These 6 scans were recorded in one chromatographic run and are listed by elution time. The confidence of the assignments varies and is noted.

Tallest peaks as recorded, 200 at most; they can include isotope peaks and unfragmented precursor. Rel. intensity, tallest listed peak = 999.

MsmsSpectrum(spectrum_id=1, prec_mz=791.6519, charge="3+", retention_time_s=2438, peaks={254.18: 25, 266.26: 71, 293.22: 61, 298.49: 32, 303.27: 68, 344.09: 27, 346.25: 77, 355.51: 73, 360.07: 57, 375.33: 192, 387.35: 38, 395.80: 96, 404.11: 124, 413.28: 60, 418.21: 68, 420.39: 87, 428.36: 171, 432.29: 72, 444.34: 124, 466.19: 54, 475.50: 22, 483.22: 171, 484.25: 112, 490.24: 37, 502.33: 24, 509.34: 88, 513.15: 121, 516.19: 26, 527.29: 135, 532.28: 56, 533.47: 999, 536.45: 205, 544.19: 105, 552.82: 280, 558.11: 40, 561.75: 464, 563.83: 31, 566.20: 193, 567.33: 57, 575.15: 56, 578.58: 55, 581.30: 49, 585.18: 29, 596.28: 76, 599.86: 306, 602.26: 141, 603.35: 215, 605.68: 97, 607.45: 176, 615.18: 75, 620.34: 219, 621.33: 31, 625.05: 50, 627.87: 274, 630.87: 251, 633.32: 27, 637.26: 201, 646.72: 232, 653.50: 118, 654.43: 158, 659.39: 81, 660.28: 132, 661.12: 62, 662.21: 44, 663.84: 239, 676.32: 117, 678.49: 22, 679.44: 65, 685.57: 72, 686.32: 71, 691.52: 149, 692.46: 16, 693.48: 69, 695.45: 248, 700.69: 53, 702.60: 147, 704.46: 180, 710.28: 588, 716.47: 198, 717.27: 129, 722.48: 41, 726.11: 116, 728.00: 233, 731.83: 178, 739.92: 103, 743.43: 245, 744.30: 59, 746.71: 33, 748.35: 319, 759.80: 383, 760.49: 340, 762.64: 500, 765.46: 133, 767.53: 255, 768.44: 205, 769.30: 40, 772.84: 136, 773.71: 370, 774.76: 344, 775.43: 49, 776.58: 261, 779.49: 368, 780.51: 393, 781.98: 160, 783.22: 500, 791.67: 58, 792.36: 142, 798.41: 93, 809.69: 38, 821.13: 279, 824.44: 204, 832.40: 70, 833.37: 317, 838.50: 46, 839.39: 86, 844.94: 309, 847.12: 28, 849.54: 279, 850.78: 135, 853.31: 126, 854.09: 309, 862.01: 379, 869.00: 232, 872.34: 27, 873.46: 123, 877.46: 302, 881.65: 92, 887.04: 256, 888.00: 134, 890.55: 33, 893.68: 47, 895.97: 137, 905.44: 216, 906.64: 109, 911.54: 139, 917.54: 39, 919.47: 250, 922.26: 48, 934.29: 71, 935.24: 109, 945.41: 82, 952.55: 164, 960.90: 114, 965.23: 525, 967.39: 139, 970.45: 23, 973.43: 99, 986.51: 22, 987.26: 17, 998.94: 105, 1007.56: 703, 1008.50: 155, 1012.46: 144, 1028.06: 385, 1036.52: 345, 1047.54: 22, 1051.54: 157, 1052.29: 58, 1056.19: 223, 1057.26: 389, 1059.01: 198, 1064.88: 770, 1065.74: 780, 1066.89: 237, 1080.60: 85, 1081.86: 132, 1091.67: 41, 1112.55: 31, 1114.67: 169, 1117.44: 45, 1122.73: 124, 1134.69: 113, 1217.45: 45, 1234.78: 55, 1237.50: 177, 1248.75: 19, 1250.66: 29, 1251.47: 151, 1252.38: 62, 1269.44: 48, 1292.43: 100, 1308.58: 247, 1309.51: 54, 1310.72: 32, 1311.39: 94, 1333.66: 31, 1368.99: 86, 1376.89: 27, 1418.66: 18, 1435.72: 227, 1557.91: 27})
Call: not identified

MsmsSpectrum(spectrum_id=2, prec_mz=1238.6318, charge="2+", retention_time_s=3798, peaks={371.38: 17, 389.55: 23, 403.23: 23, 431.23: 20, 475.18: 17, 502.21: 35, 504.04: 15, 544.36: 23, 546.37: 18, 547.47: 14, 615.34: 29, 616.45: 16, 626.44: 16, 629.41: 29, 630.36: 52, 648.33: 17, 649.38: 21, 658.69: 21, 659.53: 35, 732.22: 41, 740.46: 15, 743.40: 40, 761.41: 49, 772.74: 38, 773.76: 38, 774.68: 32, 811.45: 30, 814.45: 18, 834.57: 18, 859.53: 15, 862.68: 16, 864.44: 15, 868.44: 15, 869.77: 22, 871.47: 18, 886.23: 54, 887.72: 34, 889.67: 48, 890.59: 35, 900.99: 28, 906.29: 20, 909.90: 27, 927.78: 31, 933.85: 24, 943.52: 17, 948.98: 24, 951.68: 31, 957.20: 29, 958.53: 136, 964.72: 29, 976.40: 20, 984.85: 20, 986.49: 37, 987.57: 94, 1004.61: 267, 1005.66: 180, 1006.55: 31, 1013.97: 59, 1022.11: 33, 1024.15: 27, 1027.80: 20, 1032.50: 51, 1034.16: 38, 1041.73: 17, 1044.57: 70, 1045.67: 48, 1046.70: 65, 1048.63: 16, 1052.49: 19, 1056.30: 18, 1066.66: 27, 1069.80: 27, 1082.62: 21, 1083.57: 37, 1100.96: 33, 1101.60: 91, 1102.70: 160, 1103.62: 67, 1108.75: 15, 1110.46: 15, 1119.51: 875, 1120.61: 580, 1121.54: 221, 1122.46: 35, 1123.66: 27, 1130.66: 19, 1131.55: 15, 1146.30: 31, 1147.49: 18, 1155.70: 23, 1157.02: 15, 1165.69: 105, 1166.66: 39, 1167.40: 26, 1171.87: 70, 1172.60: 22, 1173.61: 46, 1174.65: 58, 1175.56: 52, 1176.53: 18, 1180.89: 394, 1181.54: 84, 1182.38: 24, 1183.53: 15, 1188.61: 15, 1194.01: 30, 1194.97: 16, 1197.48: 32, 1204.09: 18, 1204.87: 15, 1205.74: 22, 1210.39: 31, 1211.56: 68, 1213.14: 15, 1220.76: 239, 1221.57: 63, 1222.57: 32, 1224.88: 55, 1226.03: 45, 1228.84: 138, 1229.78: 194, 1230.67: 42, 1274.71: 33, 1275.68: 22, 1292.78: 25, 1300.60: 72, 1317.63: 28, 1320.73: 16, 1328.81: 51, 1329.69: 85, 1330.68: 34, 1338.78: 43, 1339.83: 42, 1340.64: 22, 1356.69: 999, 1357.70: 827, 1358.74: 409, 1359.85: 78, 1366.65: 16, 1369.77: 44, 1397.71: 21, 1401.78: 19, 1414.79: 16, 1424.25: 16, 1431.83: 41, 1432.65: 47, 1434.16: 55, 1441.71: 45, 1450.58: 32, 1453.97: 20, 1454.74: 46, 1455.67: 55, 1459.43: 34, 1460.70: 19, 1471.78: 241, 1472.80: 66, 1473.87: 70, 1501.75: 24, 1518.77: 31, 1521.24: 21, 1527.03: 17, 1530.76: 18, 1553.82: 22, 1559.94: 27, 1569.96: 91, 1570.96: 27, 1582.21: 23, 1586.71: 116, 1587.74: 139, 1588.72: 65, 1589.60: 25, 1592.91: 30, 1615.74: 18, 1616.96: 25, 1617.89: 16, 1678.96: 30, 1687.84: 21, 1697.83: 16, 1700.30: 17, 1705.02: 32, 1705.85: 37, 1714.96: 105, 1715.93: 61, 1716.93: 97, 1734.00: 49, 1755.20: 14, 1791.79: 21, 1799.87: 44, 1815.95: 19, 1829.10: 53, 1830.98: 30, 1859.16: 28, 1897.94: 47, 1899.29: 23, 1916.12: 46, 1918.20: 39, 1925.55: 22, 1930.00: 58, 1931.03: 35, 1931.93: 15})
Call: N[+0.9840]GFIQSLKDDPSQSAN[+0.9840]LLAEAKK, 0.55; alternatively N[+0.9840]GFIQSLKDDPSQ[+0.9840]SANLLAEAKK, 0.35
Localization is not certain.
Fragment annotation under the best match:
* 630.36 = b6-H2O
* 659.53 = y6
* 743.40 = b7-H2O
* 761.41 = b7
* 958.53 = y9
* 986.49 = b9-H2O
* 987.57 = b9-NH3
* 1004.61 = b9
* 1005.66 = b9 iso1
* 1101.60 = b10-H2O or b21++
* 1119.51 = b10
* 1120.61 = b10 iso1
* 1155.70 = y11-H2O
* 1165.69 = b22++
* 1173.61 = y11
* 1180.89 = y22++
* 1229.78 = p-H2O++
* 1357.70 = y13
* 1358.74 = y13 iso1
* 1454.74 = y14-H2O
* 1455.67 = y14-NH3
* 1501.75 = b14-NH3
* 1518.77 = b14
* 1587.74 = y15
* 1588.72 = y15 iso1
* 1799.87 = b17-H2O
* 1897.94 = y18-H2O

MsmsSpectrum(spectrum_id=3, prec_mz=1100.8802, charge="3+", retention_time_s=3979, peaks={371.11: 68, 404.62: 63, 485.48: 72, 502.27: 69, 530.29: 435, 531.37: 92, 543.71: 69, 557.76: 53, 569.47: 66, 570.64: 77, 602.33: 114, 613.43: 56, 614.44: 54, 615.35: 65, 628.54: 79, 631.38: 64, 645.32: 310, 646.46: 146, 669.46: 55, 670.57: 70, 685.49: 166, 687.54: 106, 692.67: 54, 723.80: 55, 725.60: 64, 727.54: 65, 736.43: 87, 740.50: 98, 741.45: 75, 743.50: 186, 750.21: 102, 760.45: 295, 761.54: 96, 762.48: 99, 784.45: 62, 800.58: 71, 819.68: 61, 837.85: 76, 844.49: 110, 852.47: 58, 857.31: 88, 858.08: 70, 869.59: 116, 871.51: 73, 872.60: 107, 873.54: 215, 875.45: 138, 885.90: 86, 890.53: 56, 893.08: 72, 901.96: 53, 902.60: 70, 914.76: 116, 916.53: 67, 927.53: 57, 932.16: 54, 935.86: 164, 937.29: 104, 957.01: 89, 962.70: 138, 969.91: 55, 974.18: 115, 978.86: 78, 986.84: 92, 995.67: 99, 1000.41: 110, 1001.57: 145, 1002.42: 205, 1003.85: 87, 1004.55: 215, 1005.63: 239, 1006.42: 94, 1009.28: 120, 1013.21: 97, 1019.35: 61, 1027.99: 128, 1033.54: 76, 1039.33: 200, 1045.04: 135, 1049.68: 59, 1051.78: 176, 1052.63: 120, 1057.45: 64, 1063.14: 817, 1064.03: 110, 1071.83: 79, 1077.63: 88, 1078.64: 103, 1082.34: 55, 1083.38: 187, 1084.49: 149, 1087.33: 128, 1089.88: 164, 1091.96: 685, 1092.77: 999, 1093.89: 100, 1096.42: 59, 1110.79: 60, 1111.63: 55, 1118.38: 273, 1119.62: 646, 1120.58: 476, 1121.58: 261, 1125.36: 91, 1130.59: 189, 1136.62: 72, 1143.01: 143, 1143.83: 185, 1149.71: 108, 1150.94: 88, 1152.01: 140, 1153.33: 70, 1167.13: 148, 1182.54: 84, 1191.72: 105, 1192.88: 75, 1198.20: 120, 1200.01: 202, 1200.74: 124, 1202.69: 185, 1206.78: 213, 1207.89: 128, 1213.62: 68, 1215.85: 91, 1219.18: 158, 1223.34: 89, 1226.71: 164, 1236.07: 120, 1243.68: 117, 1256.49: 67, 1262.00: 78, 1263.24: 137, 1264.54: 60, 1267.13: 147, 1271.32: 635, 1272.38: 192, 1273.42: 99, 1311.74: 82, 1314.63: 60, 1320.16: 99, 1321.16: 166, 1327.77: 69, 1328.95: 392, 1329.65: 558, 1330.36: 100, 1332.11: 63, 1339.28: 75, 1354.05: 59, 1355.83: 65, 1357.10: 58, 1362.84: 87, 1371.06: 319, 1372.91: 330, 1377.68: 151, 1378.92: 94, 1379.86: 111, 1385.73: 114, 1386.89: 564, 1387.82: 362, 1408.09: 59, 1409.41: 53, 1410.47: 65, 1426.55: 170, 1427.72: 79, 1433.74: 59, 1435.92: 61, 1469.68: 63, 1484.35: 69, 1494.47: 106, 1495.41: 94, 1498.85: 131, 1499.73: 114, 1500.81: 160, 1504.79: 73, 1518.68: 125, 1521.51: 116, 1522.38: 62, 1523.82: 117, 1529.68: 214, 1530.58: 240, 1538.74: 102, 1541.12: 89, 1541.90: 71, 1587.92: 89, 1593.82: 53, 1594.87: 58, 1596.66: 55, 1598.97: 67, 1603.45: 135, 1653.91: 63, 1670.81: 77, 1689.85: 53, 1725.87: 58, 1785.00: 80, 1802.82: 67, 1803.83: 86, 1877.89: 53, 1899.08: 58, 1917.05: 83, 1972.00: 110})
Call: NGFIQSLKDDPSQSANVLGEAQKLN[+0.9840]DSQAPK, 0.55; alternatively NGFIQSLKDDPSQSANVLGEAQKLNDSQ[+0.9840]APK, 0.20; alternatively NGFIQSLKDDPSQSANVLGEAQ[+0.9840]KLNDSQAPK, 0.15
Localization is not certain.
Fragment annotation under the best match:
* 530.29 = y5
* 531.37 = y5 iso1
* 645.32 = y6
* 646.46 = y6 iso1
* 760.45 = y7 or b7
* 857.31 = y16++
* 871.51 = b8-NH3
* 873.54 = y8
* 935.86 = y18++
* 986.84 = b19++
* 1000.41 = y19++
* 1001.57 = y9
* 1063.14 = y30+++
* 1091.96 = y21++
* 1118.38 = b10
* 1149.71 = y22++
* 1200.74 = y11
* 1271.32 = y24++ or b24++
* 1327.77 = y25++
* 1328.95 = b25++
* 1329.65 = y12
* 1371.06 = y26++
* 1386.89 = y13
* 1387.82 = y13 iso1
* 1500.81 = b14-NH3
* 1593.82 = y30++
* 1598.97 = y15
* 1972.00 = b19

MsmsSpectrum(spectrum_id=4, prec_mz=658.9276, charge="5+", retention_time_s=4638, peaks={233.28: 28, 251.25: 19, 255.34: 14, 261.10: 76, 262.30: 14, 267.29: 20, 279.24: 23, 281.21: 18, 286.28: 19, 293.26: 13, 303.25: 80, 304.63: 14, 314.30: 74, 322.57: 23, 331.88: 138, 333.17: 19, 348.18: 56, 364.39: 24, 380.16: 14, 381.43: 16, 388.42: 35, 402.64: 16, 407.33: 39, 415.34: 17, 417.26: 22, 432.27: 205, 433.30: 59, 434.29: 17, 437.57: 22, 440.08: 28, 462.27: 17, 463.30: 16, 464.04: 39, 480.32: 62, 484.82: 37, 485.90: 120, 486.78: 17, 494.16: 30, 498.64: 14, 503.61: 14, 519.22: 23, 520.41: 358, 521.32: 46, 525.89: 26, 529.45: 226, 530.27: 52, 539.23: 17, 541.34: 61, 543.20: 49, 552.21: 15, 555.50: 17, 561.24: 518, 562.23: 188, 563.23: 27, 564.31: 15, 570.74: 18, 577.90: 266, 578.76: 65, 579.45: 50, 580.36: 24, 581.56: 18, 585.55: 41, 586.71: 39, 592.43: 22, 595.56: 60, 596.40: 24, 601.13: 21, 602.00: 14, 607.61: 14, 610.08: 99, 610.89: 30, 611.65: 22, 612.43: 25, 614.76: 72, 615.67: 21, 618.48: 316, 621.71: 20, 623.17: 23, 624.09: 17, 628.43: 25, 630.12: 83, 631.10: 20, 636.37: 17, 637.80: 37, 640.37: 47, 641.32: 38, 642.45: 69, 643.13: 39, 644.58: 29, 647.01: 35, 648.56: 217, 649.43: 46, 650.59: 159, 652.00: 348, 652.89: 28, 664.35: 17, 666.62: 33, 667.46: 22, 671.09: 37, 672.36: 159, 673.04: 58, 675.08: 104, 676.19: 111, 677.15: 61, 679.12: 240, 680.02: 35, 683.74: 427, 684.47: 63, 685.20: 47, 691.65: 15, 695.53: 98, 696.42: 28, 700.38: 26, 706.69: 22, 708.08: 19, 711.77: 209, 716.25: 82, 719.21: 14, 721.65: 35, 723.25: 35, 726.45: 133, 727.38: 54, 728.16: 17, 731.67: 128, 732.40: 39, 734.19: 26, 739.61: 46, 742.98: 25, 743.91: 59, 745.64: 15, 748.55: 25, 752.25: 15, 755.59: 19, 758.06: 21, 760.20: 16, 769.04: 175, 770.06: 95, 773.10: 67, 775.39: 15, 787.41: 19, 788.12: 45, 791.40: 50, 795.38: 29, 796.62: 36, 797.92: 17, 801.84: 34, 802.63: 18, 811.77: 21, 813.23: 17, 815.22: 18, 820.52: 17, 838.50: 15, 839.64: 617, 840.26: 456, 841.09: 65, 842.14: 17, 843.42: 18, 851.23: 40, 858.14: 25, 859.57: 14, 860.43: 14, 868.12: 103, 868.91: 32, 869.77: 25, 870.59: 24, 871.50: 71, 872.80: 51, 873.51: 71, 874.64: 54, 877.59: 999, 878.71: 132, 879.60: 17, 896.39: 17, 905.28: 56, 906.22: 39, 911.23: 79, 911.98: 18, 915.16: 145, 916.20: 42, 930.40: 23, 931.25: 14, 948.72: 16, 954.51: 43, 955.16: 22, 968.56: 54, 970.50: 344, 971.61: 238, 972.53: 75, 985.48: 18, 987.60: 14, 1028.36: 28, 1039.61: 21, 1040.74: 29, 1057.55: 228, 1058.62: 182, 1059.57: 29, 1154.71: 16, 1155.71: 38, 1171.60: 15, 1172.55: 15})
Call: ADNKFNKEQQN[+0.9840]AFYEILHLPNLTEEQR, 0.25; alternatively ADNKFN[+0.9840]KEQQNAFYEILHLPNLTEEQR, 0.20; alternatively ADN[+0.9840]KFNKEQQNAFYEILHLPNLTEEQR, 0.20; alternatively ADNKFNKEQ[+0.9840]QNAFYEILHLPNLTEEQR, 0.15
Localization is not certain.
Fragment annotation under the best match:
* 303.25 = y2
* 331.88 = y5++
* 432.27 = y3
* 433.30 = y3 iso1
* 561.24 = y4
* 562.23 = y4 iso1
* 672.36 = b6-H2O
* 695.53 = b12++
* 769.04 = b13++
* 839.64 = b21+++
* 868.12 = y21+++
* 877.59 = b22+++ or y14++
* 915.16 = b15++
* 1057.55 = b9-H2O
* 1058.62 = b9-H2O iso1

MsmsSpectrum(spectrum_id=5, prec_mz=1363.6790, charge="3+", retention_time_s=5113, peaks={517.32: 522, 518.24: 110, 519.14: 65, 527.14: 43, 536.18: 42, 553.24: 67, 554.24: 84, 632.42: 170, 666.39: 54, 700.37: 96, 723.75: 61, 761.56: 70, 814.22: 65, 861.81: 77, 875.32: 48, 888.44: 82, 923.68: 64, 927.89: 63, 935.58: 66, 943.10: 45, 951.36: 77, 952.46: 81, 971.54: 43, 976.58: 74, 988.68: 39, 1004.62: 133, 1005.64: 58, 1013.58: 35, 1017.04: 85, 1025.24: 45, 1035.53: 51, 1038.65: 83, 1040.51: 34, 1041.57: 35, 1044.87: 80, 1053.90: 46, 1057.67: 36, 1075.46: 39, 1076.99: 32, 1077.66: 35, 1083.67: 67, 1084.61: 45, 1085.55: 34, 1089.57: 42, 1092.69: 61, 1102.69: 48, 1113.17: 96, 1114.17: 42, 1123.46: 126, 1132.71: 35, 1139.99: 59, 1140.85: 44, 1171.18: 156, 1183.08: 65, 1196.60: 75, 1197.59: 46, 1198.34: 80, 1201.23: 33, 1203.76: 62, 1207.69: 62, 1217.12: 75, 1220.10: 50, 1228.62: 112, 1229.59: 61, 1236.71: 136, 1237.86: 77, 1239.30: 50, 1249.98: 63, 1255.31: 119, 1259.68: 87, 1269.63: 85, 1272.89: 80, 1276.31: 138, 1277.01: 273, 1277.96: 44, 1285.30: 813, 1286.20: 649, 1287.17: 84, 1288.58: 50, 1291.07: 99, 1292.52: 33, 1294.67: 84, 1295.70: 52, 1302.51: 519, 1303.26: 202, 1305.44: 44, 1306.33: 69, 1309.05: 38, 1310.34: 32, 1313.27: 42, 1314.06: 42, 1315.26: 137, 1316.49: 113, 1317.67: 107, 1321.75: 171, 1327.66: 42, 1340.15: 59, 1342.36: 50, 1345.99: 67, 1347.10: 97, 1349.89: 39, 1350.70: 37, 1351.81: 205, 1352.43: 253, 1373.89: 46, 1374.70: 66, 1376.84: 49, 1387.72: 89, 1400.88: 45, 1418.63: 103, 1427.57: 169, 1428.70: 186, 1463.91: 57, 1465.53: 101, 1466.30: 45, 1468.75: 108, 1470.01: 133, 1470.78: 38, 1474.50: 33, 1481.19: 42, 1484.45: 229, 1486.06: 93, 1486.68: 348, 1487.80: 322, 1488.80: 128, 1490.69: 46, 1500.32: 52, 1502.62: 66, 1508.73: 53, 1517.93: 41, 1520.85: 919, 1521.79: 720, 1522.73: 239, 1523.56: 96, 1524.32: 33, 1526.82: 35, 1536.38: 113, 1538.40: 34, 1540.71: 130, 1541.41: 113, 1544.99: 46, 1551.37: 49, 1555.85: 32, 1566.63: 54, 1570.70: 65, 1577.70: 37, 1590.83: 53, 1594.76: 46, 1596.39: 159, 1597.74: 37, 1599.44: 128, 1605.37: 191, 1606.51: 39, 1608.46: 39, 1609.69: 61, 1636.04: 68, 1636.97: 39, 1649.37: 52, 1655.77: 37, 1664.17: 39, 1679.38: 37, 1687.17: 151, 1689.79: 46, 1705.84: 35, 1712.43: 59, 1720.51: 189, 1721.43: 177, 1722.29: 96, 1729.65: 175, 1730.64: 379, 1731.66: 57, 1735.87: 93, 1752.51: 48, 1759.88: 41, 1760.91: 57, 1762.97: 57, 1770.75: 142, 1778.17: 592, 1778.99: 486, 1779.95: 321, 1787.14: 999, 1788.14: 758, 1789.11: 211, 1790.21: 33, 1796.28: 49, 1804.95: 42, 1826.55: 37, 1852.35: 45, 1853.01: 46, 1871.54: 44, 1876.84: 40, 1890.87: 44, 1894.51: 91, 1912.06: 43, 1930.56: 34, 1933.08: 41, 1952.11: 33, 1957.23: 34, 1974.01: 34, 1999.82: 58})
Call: EQQNAFYEILHLPNLTEEQRN[+0.9840]GFIQSLKDDPSVSK, 0.85
Elemental formula: C180H278N48O61
Monoisotopic mass: 4088.0127 Da
Intensity explained: 34%
Fragment annotation:
* 517.32 = y5
* 518.24 = y5 iso1
* 554.24 = b5-NH3
* 632.42 = y6
* 700.37 = b6-H2O
* 988.68 = y9
* 1123.46 = b9
* 1203.76 = y11
* 1236.71 = b10
* 1237.86 = b10 iso1
* 1276.31 = b21-H2O++
* 1285.30 = b21++
* 1302.51 = y23++
* 1427.57 = y25++
* 1463.91 = y13
* 1468.75 = b12-H2O
* 1486.68 = b12
* 1487.80 = b12 iso1
* 1520.85 = y14
* 1521.79 = y14 iso1
* 1540.71 = y27++
* 1720.51 = b29-H2O++
* 1729.65 = b29++
* 1778.17 = b30-H2O++
* 1787.14 = b30++
* 1912.06 = b16

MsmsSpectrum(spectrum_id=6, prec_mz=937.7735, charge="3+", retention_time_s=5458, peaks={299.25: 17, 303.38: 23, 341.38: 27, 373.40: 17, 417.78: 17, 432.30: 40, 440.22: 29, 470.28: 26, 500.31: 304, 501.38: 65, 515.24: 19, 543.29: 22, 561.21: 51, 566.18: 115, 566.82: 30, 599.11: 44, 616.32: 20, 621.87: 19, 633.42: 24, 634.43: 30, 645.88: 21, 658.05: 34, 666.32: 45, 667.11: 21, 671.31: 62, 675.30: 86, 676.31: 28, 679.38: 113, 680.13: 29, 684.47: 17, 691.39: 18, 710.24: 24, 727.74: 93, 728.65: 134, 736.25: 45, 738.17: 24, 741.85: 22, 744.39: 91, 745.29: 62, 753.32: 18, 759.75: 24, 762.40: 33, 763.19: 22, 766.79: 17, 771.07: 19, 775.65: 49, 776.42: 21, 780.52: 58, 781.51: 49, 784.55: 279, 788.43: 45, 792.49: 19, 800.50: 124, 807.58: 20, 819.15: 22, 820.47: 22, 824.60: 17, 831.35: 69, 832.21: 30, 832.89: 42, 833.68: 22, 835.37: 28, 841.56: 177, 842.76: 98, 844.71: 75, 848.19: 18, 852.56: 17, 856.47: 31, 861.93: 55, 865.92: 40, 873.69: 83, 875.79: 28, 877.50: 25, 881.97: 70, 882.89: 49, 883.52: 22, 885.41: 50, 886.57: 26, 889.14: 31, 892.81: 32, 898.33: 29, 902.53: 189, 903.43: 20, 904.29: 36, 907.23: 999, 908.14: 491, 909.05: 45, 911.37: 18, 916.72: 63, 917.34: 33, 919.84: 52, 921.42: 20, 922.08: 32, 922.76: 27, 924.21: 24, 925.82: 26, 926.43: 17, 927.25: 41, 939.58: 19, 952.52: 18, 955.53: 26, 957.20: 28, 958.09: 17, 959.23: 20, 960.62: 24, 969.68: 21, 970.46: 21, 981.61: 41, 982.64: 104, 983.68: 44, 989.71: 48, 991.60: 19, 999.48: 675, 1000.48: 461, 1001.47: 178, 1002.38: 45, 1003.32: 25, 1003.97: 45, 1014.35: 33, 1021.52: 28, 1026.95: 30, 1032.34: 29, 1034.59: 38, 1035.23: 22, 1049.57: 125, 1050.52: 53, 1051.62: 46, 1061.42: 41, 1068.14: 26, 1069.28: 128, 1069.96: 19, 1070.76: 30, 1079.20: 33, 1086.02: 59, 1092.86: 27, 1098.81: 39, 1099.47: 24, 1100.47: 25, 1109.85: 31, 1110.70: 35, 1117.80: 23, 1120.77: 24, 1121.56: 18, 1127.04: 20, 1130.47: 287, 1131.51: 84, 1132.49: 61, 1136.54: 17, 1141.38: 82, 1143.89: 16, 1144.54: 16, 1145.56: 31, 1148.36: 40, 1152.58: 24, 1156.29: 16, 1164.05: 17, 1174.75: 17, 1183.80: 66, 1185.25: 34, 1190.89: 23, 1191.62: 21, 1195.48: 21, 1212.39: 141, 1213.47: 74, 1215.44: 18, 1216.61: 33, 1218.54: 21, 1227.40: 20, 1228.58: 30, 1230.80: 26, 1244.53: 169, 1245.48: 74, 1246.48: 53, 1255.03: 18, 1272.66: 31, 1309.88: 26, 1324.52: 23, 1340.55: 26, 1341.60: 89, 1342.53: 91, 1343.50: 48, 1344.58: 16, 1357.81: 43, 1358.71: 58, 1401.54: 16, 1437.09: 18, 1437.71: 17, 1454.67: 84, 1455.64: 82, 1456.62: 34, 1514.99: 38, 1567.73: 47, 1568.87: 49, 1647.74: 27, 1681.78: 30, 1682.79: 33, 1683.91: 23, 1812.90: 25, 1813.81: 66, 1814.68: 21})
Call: FN[-17.0265]KDQQSAFYEILNMPNLNEEQR, 0.30; alternatively FNKDQ[-17.0265]QSAFYEILNMPNLNEEQR, 0.25; alternatively FNKDQQ[-17.0265]SAFYEILNMPNLNEEQR, 0.15
Localization is not certain.
Fragment annotation under the best match:
* 432.30 = y3
* 500.31 = y8++
* 561.21 = y4
* 566.18 = y9++
* 616.32 = b5
* 675.30 = y5
* 676.31 = y5 iso1
* 679.38 = y11++
* 727.74 = b12++
* 744.39 = b6
* 784.55 = b13++
* 788.43 = y6
* 800.50 = y13++
* 831.35 = b7
* 832.21 = b7 iso1
* 841.56 = b14++
* 902.53 = y7 or b8
* 907.23 = b15++
* 999.48 = y8
* 1000.48 = y8 iso1
* 1049.57 = b9
* 1050.52 = b9 iso1
* 1069.28 = b18++
* 1130.47 = y9
* 1131.51 = y9 iso1
* 1212.39 = b10
* 1213.47 = b10 iso1
* 1244.53 = y10
* 1245.48 = y10 iso1
* 1341.60 = b11
* 1342.53 = b11 iso1
* 1454.67 = b12
* 1455.64 = b12 iso1
* 1567.73 = b13
* 1568.87 = b13 iso1
* 1681.78 = b14
* 1682.79 = b14 iso1
* 1812.90 = b15

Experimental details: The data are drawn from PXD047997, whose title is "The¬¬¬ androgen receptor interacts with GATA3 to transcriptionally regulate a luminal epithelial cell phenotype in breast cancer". The material is from Homo sapiens. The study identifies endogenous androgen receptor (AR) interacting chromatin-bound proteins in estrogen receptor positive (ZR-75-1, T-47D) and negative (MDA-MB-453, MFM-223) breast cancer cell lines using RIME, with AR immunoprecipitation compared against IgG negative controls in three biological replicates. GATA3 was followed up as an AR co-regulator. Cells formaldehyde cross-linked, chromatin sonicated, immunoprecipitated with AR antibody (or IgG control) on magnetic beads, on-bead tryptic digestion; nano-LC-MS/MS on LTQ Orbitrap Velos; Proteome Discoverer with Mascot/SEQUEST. Conditions of this sample: material: breast cancer cell line chromatin; extract: chromatin immunoprecipitation (RIME). Cleavage enzyme: trypsin. Fragmentation: CID; instrument: LTQ Orbitrap Velos. Low-resolution MS/MS; allow 0.5 m/z on fragment masses.